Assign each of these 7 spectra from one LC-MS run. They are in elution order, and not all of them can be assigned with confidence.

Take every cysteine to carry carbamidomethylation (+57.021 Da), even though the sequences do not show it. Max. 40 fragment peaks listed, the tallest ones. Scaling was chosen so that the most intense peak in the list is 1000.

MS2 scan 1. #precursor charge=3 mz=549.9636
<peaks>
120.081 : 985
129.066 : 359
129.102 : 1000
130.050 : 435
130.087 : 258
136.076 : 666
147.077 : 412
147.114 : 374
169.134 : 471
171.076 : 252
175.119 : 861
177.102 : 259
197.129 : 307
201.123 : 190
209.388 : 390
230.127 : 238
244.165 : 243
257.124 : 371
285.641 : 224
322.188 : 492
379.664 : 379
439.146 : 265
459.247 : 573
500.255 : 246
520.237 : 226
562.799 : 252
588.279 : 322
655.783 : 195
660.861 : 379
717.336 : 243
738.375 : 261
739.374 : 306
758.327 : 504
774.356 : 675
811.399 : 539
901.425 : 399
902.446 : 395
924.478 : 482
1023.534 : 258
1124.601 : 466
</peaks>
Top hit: AGQAPVTVIYKDTER (99%)
Fragment matches: 175.119: y1 | 520.237: y4 | 811.399: y6 | 924.478: y7 | 1124.601: y9 | 562.799: y9++ | 660.861: y11++ | 129.066: b2 | 257.124: b3 | 136.076: imm. Y

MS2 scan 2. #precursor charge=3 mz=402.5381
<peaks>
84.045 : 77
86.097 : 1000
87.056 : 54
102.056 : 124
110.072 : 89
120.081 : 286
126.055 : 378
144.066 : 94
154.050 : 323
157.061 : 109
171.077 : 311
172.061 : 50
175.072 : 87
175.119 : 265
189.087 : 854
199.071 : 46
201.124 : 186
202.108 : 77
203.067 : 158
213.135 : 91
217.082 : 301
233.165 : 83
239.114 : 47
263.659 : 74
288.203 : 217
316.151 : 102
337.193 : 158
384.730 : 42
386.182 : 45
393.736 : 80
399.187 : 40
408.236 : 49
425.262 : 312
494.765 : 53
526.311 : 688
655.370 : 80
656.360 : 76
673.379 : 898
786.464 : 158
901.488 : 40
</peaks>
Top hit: not identified

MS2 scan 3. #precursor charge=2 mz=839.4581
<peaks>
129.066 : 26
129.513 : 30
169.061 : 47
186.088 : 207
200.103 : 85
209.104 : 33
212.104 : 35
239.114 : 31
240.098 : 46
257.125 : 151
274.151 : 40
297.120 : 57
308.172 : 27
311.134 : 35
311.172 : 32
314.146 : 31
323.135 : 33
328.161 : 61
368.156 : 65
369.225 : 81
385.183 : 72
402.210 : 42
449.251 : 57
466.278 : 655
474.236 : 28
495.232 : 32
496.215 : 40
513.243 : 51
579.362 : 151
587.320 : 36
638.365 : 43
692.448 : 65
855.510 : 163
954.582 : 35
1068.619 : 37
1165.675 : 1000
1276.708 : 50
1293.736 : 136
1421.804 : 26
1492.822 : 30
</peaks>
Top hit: no peptide assigned

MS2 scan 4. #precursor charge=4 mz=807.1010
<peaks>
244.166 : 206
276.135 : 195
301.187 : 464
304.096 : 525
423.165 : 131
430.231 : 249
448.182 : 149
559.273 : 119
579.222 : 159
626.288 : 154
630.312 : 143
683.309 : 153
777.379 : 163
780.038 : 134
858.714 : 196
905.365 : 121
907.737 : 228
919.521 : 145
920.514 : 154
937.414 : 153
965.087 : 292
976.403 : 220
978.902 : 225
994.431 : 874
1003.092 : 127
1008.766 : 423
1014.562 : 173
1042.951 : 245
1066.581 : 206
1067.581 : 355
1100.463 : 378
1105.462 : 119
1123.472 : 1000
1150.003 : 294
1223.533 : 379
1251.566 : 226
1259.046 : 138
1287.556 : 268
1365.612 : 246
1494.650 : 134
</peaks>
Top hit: TVMGDFGAFVDKCCAAENKEGCFAEEGPK as its M+1 isotope (99%)
Fragment matches: 244.166: y2 | 301.187: y3 | 430.231: y4 | 559.273: y5 | 630.312: y6 | 777.379: y7 | 937.414: y8 | 994.431: y9 | 1123.472: y10 | 1251.566: y11 | 626.288: y11++ | 1365.612: y12 | 683.309: y12++ | 1494.650: y13 | 978.902: y17++ | 1042.951: y18++ | 1100.463: y19++ | 1150.003: y20++ | 1223.533: y21++ | 1259.046: y22++ | 1287.556: y23++ | 858.714: y23+++ | 907.737: y24+++ | 965.087: y26+++ | 1008.766: y27+++ | 1105.462: y10-H2O | 276.135: int(FGA) | 304.096: int(MGD)

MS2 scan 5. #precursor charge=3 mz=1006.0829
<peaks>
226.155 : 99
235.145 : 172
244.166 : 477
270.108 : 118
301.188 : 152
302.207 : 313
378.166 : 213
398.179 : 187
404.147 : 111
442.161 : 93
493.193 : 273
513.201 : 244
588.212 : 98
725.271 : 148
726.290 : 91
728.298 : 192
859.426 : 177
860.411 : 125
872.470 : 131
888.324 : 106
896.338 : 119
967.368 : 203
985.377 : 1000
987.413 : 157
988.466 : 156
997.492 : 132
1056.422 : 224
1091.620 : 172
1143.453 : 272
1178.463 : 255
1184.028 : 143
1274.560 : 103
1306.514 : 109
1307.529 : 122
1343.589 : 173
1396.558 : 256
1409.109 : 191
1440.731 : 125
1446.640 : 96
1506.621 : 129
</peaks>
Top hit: VYDYYETDEFAIAEYSAPCSQDHGNA as its M+1 isotope (90%)
Fragment matches: 398.179: y4 | 513.201: y5 | 728.298: y7 | 888.324: y8 | 985.377: y9 | 493.193: y9++ | 1056.422: y10 | 1143.453: y11 | 1306.514: y12 | 1506.621: y14 | 378.166: b3 | 1178.463: b9 | 1396.558: b11 | 967.368: y9-H2O | 1307.529: b10-H2O | 235.145: a2 | 442.161: int(YDY) | 588.212: int(PCSQD) | 725.271: int(PCSQDH)

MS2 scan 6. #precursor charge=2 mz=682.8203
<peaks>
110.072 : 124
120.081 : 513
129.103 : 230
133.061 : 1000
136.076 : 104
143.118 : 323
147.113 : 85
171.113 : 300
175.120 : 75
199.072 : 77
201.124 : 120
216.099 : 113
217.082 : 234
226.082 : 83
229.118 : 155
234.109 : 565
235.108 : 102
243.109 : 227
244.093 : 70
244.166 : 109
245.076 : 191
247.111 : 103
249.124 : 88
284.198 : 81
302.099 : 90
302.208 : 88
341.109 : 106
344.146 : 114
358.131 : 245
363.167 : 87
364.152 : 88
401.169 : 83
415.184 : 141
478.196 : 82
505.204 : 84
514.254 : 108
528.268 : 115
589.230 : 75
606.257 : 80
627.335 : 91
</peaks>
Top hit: GLIDEVNQDFTN (99%)
Fragment matches: 133.061: y1 | 234.109: y2 | 171.113: b2 | 284.198: b3 | 528.268: b5 | 627.335: b6 | 216.099: y2-H2O | 217.082: y2-NH3 | 363.167: y3-H2O | 364.152: y3-NH3 | 478.196: y4-H2O | 606.257: y5-H2O | 143.118: a2 | 201.124: int(ID-CO) | 229.118: int(ID) | 243.109: int(NQ) | 244.093: int(QD) | 245.076: int(DE) | 249.124: int(FT) | 344.146: int(DEV) | 505.204: int(NQDF) | 120.081: imm. F

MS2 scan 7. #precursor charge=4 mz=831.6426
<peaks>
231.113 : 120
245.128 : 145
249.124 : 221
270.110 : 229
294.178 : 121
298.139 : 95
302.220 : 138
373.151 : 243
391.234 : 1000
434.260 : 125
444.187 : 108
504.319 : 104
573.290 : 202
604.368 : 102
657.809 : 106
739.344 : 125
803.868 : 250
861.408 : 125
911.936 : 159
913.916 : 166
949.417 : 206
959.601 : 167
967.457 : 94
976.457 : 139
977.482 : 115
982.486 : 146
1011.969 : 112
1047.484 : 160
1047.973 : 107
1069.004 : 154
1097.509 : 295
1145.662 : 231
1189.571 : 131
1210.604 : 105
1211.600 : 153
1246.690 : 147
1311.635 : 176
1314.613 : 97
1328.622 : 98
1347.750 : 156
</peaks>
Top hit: SKTDCHAGVSGTIYEYGALTIDGEEYIPFK as its M+2 isotope (90%)
Fragment matches: 294.178: y2 | 391.234: y3 | 504.319: y4 | 982.486: y8 | 1097.509: y9 | 1210.604: y10 | 1311.635: y11 | 1314.613: b13 | 657.809: b13++ | 739.344: b14++ | 803.868: b15++ | 913.916: b17++ | 949.417: b18++ | 1047.484: b20-H2O++ | 1047.973: b20-NH3++ | 245.128: int(PF) | 1211.600: y10 13C

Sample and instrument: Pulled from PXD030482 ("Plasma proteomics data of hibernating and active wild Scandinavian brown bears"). Sample organism: Ursus arctos arctos. Experimental condition: material: blood plasma (EDTA); extract: 50K MWCO filter permeate. Digested with trypsin. Fragmentation by HCD; spectra measured on Q Exactive HF.